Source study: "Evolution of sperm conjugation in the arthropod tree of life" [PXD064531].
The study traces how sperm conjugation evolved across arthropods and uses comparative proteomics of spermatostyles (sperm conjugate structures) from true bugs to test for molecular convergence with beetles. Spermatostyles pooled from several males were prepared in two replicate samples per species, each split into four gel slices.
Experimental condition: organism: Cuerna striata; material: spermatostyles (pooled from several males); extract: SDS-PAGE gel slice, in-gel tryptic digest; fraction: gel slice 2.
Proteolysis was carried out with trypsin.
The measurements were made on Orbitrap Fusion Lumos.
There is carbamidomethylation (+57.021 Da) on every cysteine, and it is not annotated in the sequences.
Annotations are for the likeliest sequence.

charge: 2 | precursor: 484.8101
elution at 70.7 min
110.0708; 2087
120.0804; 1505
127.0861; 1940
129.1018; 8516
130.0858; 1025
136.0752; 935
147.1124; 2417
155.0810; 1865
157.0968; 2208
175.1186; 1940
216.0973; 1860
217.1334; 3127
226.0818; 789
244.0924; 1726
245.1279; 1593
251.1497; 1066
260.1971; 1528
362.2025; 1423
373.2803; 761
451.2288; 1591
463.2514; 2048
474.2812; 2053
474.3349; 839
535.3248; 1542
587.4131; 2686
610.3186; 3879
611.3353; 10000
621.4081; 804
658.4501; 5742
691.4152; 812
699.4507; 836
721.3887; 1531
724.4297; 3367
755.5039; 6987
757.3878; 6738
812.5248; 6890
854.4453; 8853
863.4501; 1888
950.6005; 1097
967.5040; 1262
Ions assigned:
- 147.1124: y1 +K
- 260.1971: y2 +I
- 373.2803: y3 +I
- 587.4131: y5 +LT
- 658.4501: y6 +A
- 755.5039: y7 +P
- 812.5248: y8 +G
- 157.0968: b2 +GV
- 130.0858: y1-NH3
- 691.4152: b8-H2O
- 129.1018: a2
Putative peptide: GVGPALTIIK - almost certain, 99%
Elemental formula: C45H81N11O12 | Calculated monoisotopic mass: 967.6066 Da | Intensity explained: 36% | Cleavages seen: 7 of 9 | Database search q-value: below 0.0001 | Neutral mass: 967.606 Da | Order taken from the database: G1-V2, L6-T7